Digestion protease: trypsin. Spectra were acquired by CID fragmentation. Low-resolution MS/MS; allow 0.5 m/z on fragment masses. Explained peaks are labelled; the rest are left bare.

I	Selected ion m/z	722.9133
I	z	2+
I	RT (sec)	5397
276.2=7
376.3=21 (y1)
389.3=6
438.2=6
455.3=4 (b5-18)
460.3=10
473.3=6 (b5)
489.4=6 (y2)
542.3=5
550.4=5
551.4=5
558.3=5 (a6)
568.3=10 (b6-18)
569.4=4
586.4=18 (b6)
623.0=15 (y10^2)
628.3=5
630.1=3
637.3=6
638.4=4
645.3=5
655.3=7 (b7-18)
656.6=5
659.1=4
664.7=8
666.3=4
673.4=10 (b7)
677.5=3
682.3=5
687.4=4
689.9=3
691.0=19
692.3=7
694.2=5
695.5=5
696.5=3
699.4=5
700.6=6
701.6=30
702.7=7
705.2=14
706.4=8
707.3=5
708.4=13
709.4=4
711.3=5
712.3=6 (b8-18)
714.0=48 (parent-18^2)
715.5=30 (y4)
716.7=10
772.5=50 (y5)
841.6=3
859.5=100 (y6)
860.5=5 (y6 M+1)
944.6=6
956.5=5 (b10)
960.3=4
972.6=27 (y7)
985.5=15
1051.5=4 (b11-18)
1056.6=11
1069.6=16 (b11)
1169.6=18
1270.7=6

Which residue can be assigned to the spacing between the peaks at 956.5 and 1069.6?
The two peaks differ by 113.1; this matches leucine or isoleucine (L/I), residue mass 113.1.

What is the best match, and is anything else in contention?
LSSGQISGPEIK(tmt) (almost certain)

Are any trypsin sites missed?
None present.

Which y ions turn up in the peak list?
y1, y2, y4, y5, y6, y7 and y10.

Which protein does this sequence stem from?
AHNAK nucleoprotein (Ahnak, E9Q616), residues 5286 to 5297.